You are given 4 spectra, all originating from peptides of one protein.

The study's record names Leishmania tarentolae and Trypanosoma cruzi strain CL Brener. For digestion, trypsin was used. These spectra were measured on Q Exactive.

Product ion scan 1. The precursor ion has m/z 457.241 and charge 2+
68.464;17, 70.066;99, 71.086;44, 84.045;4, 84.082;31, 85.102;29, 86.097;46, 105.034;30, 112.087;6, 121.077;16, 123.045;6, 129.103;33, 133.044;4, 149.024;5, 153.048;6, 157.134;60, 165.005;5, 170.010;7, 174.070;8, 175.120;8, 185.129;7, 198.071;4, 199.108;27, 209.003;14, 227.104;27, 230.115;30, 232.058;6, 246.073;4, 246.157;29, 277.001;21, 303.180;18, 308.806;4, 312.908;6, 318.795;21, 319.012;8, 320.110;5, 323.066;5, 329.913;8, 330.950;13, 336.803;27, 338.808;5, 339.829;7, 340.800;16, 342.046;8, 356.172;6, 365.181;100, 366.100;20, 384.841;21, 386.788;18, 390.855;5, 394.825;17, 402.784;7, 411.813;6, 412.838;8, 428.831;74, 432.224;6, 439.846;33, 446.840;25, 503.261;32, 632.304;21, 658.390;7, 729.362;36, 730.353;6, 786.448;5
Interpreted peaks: imm. P at 70.066 | imm. E-H2O at 84.045 | imm. L/I at 86.097 | imm. R-NH3 at 112.087 | a2 at 157.134 | y1 at 175.120 | b2 at 185.129 | y2 at 303.180 | y6-H2O++ at 356.172 | y6++ at 365.181 | y3 at 432.224 | y4 at 503.261 | y5 at 632.304 | y6 at 729.362
Rank 1: ALPEAEQR (prob. 99%)

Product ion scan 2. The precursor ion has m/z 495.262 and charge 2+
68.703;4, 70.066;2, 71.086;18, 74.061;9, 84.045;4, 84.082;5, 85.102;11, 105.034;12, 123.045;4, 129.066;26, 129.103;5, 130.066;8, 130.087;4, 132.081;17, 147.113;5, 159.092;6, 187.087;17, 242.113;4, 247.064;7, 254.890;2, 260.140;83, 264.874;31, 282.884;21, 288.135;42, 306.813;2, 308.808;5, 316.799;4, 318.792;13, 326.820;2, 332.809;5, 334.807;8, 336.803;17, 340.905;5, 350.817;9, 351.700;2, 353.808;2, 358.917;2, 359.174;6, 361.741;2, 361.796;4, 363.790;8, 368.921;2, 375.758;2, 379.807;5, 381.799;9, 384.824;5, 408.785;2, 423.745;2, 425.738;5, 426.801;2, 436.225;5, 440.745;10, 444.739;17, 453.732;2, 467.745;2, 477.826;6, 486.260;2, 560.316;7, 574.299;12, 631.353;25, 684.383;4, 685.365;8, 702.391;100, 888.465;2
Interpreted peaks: a1 at 74.061 | imm. E-H2O at 84.045 | imm. K-NH3 at 84.082 | y1-H2O at 129.103 | y1-NH3 at 130.087 | y1 at 147.113 | imm. W at 159.092 | a2 at 260.140 | b2 at 288.135 | y7++ at 351.700 | b3 at 359.174 | y8-NH3++ at 436.225 | y8++ at 444.739 | p-H2O++ at 486.260 | y5 at 560.316 | y6 at 631.353 | y7-H2O at 684.383 | y7-NH3 at 685.365 | y7 at 702.391 | y8 at 888.465
Rank 1: TWAAARGEK (prob. 99%)

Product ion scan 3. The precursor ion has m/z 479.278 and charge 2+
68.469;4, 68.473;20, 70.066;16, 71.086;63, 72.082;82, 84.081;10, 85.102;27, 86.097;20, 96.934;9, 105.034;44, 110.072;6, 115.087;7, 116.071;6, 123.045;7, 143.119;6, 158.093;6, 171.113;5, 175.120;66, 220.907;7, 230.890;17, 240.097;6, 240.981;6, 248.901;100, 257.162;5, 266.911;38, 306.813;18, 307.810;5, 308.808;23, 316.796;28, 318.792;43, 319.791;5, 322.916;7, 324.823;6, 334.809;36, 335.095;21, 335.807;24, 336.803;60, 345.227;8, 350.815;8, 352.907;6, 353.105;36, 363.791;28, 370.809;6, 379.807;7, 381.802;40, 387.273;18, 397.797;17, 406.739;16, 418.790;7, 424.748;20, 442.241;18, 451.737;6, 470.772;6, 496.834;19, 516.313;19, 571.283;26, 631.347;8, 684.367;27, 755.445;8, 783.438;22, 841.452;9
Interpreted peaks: imm. V at 72.082 | imm. L/I at 86.097 | a2 at 143.119 | y1-NH3 at 158.093 | b2 at 171.113 | y1 at 175.120 | y2-NH3 at 257.162 | y3 at 387.273 | b4 at 442.241 | p-NH3++ at 470.772 | y4 at 516.313 | b5 at 571.283 | y5 at 631.347 | b6 at 684.367 | a7 at 755.445 | b7 at 783.438 | y7-NH3 at 841.452
Rank 1: VARDEIVR (prob. 99%)

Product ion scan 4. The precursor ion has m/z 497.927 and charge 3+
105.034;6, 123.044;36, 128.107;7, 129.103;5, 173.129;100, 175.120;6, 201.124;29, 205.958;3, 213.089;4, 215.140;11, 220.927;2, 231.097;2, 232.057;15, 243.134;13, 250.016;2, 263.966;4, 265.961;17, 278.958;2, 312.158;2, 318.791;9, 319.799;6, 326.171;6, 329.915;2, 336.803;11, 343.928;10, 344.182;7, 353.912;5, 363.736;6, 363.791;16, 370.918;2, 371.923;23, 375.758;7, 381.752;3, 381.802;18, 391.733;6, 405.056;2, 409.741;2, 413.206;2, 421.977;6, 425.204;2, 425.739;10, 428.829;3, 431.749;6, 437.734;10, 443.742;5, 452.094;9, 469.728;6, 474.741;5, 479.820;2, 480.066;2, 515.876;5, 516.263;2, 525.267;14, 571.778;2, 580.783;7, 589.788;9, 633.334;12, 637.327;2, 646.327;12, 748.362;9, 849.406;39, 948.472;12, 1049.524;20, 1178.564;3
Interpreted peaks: a2 at 173.129 | y1 at 175.120 | b2 at 201.124 | int. ET-H2O at 213.089 | int. IE-CO at 215.140 | int. ET at 231.097 | int. IE at 243.134 | int. IET-H2O at 326.171 | int. IET at 344.182 | y7++ at 425.204 | y8++ at 474.741 | y9-H2O++ at 516.263 | y9++ at 525.267 | y10-H2O++ at 580.783 | y10++ at 589.788 | y5 at 633.334 | y11-H2O++ at 637.327 | y11++ at 646.327 | y6 at 748.362 | y7 at 849.406 | y8 at 948.472 | y9 at 1049.524 | y10 at 1178.564
Rank 1: TVIETVTDSENKR (prob. 99%)

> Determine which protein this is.
RRM domain-containing protein (Tc00.1047053508689.20, Q4CUG4, Trypanosoma cruzi).

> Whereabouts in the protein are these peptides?
TVIETVTDSENKR (45-57), VARDEIVR (115-122), TWAAARGEK (167-175), ALPEAEQR (264-271).

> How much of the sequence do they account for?
That is 38 of 273 residues, so 14%.